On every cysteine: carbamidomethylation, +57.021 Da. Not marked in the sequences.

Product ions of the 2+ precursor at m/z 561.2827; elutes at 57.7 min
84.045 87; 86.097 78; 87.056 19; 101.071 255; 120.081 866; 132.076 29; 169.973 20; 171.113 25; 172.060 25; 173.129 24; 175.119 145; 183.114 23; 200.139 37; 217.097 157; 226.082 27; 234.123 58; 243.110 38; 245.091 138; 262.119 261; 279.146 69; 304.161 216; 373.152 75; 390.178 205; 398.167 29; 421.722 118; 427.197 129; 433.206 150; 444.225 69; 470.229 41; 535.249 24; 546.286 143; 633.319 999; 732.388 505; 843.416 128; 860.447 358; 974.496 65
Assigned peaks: 175.119 -> y1 +R, 304.161 -> y2 +E, 433.206 -> y3 +E, 546.286 -> y4 +L, 633.319 -> y5 +S, 732.388 -> y6 +V, 860.447 -> y7 +Q, 974.496 -> y8 +N, 262.119 -> b2 +FN, 390.178 -> b3 +Q, 843.416 -> y7-NH3, 421.722 -> y7-H2O 2+, 245.091 -> b2-NH3, 373.152 -> b3-NH3, 234.123 -> a2, 243.110 -> int NQ, 84.045 -> immonium E-H2O, 86.097 -> immonium L/I, 87.056 -> immonium N, 101.071 -> immonium Q, 120.081 -> immonium F
Ranked matches: {"FNQVSLEER": "secure, 99%"}
Modified residues: none
Calculated monoisotopic mass: 1120.5513 Da
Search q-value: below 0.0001
Stretches of unproven order: none

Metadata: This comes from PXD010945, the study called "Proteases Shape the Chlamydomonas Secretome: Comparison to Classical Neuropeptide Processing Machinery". The biological source of the sample is Chlamydomonas reinhardtii. Sample details: material: soluble secretome of mating gametes; extract: SDS-PAGE gel slice, tryptic digest. Protein cleavage by trypsin. Instrument for these spectra: Orbitrap Fusion.